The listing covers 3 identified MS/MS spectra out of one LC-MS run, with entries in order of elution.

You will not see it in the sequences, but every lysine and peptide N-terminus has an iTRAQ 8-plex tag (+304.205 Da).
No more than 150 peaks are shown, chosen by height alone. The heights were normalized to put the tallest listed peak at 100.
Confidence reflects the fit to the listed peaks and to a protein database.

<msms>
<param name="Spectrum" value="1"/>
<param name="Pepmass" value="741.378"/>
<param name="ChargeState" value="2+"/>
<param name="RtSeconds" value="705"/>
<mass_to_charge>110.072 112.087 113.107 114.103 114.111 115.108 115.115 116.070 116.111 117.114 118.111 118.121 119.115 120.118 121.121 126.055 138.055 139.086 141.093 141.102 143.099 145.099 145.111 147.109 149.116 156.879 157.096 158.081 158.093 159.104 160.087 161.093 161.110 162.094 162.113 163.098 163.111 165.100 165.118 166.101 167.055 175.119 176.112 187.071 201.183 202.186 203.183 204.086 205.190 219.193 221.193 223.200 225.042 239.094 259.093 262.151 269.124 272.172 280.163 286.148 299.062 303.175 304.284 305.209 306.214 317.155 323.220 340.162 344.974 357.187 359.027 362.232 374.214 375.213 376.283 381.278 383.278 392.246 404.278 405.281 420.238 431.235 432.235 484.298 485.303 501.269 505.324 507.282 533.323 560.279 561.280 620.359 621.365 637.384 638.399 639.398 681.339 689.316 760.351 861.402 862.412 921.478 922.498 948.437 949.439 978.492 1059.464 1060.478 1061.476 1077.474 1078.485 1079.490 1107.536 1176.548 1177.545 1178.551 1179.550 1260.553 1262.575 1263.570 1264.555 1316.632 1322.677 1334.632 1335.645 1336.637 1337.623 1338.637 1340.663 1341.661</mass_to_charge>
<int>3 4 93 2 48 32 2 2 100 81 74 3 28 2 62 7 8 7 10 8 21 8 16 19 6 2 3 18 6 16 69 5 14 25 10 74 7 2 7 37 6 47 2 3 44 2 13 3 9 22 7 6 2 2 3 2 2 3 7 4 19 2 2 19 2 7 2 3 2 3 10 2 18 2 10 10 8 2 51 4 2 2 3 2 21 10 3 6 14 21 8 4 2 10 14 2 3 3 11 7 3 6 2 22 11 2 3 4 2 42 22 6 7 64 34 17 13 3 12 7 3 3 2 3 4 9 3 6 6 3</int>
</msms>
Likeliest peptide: VESTAEGEAQR with an M+1 precursor
How sure: high
Interpreted peaks:
116.111 reporter ion
113.107 reporter ion
117.114 reporter ion
118.111 reporter ion
121.121 reporter ion
404.278 b1+
114.111 reporter ion
175.119 y1+
1077.474 y10+
115.108 reporter ion
119.115 reporter ion
1078.485 y10+ iso1
948.437 y9+
560.279 y5+
305.209 tag ion
374.214 y3+
533.323 b2+
760.351 y7+
949.439 y9+ iso1
376.283 a1+
561.280 y5+ iso1
1107.536 b8+
861.402 y8+
921.478 b6+
1079.490 y10+ iso2
158.093 y1-NH3+
286.148 y2-NH3+
620.359 b3+
112.087 imm(R-NH3)
405.281 b1+ iso1
862.412 y8+ iso1
1059.464 y10-H2O+
505.324 a2+
689.316 y6+
357.187 y3-NH3+
118.121 reporter ion
978.492 b7+
114.103 reporter ion
306.214 tag ion iso1
303.175 y2+
621.365 b3+ iso1
115.115 reporter ion
120.118 reporter ion

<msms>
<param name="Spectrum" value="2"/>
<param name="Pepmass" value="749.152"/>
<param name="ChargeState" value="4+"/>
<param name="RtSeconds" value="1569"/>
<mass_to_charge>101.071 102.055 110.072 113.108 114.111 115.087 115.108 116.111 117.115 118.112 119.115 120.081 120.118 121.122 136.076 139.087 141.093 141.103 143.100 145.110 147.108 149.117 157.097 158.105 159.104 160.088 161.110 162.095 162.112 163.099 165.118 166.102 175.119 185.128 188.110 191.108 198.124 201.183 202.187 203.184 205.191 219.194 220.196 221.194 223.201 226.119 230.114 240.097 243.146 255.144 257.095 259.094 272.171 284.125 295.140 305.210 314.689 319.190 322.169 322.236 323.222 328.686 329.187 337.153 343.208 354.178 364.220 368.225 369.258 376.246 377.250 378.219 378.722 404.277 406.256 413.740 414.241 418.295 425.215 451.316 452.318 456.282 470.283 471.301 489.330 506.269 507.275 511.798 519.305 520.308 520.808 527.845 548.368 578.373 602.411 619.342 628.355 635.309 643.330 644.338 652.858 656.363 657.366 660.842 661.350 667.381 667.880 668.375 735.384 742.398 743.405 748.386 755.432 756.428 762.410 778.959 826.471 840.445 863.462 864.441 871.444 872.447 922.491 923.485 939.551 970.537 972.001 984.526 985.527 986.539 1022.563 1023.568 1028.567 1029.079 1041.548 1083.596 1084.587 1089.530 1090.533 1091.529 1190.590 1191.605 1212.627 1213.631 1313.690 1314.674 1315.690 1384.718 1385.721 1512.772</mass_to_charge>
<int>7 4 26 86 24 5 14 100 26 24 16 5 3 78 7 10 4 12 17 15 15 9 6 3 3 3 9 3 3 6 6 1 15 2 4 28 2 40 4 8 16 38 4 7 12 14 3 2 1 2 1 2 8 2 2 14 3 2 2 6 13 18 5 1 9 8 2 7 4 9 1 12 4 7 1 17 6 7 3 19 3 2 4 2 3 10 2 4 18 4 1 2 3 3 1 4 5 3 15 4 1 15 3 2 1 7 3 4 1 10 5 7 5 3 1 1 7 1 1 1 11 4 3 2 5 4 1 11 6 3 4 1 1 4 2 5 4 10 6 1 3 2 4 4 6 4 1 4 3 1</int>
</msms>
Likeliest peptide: VDHVALTQSPQQATEVLEVHYAPR with an M+1 precursor
How sure: high
Interpreted peaks:
116.111 reporter ion
113.108 reporter ion
121.122 reporter ion
110.072 imm(H)
117.115 reporter ion
114.111 reporter ion
118.112 reporter ion
519.305 b2+
328.686 b3++
413.740 b5++
119.115 reporter ion
175.119 y1+
656.363 b3+
643.330 y5+
115.108 reporter ion
305.210 tag ion
378.219 b4++
871.444 y7+
984.526 y8+
742.398 y6+
506.269 y4+
343.208 y3+
272.171 y2+
354.178 internal PQQ
136.076 imm(Y)
404.277 b1+
101.071 imm(Q)
826.471 b5+
414.241 b5++ iso1
985.527 y8+ iso1
1313.690 y11+
1083.596 y9+
329.187 b3++ iso1
628.355 b9++
755.432 b4+
939.551 b6+
743.405 y6+ iso1
872.447 y7+ iso1
102.055 imm(E)
619.342 b9-H2O++
511.798 b7-H2O++
644.338 y5+ iso1
470.283 b6++
1384.718 y12+
1212.627 y10+
1213.631 y10+ iso1
378.722 b4++ iso1
668.375 b10-NH3++
520.308 b2+ iso1
1385.721 y12+ iso1
425.215 internal PQQA
657.366 b3+ iso1
756.428 b4+ iso1
120.118 reporter ion
507.275 y4+ iso1
322.169 y5++
255.144 y2-NH3+
840.445 b13++
1512.772 y13+

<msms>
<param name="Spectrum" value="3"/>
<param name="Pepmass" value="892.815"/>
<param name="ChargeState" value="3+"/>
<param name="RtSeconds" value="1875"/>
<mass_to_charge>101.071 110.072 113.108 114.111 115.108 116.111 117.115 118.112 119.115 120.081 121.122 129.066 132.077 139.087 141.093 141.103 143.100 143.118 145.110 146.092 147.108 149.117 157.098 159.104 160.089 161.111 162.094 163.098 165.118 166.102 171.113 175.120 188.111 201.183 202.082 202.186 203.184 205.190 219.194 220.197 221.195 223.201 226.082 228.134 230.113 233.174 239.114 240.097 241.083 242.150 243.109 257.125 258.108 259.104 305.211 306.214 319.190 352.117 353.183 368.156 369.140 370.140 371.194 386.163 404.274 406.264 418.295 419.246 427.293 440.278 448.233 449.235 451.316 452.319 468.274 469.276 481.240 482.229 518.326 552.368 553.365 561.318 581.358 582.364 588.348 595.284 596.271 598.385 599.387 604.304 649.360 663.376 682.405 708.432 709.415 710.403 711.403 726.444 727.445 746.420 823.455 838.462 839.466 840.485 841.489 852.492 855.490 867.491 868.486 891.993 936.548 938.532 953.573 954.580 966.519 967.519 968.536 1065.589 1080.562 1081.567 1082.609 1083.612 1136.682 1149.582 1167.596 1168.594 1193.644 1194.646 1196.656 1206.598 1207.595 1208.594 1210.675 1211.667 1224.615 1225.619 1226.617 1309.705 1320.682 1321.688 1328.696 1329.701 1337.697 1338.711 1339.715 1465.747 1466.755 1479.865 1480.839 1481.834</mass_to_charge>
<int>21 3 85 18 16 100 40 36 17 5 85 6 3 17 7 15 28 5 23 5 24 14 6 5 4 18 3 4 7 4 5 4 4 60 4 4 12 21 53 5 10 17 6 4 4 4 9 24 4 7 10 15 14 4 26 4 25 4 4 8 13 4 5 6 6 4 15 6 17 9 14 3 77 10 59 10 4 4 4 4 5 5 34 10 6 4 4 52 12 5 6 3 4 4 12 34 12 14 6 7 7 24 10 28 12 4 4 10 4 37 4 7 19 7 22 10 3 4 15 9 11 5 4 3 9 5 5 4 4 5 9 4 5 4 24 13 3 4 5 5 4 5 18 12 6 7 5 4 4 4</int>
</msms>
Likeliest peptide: YLEQQNSGLQQELNQFK with an M+1 precursor
How sure: high
Interpreted peaks:
116.111 reporter ion
121.122 reporter ion
113.108 reporter ion
451.316 y1+
468.274 b1+
598.385 y2+
117.115 reporter ion
118.112 reporter ion
710.403 b3+
581.358 b2+
840.485 y4+
305.211 tag ion
240.097 internal EQ-H2O
838.462 b4+
1224.615 b8+
966.519 b5+
101.071 imm(Q)
953.573 y5+
114.111 reporter ion
1337.697 b9+
119.115 reporter ion
115.108 reporter ion
257.125 internal QQ
1080.562 b6+
258.108 internal EQ
726.444 y3+
1225.619 b8+ iso1
709.415 y3-NH3+
1338.711 b9+ iso1
841.489 y4+ iso1
599.387 y2+ iso1
711.403 b3+ iso1
1082.609 y6+
967.519 b5+ iso1
839.466 b4+ iso1
582.364 b2+ iso1
243.109 internal QN
452.319 y1+ iso1
469.276 b1+ iso1
1167.596 b7+
440.278 a1+
1207.595 b8-NH3+
1081.567 b6+ iso1
368.156 internal EQQ-H2O
954.580 y5+ iso1
823.455 y4-NH3+
1465.747 b10+
242.150 internal LQ
386.163 internal EQQ
727.445 y3+ iso1
1339.715 b9+ iso2
1321.688 y8-NH3+
171.113 internal GL
371.194 internal LEQ
1210.675 y7+
1193.644 y7-NH3+
1168.594 b7+ iso1
553.365 a2+
1083.612 y6+ iso1
1206.598 b8-H2O+
1466.755 b10+ iso1
1320.682 b9-NH3+
143.118 internal GL-CO
353.183 internal LEQ-H2O
1309.705 a9+
936.548 y5-NH3+
1194.646 y7-NH3+ iso1
708.432 y3-H2O+
259.104 internal NSG
202.082 internal NS
682.405 a3+
228.134 internal LN
230.113 internal EQ-CO
1208.594 b8-NH3+ iso1
306.214 tag ion iso1
1065.589 y6-NH3+
1149.582 b7-H2O+
1226.617 b8+ iso2

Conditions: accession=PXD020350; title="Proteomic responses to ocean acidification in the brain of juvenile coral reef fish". The sample was taken from Acanthochromis polyacanthus. Recorded for this sample: material: whole brain; time: juvenile, 5 weeks old; extract: protein, tryptic peptides, SCX fractionated; mixed channels: control and elevated CO2 (short-term, long-term, inter-generational) for sensitive and tolerant parental phenotypes. The peptides come from proteins digested with trypsin. Tandem mass spectra were obtained on Q Exactive HF.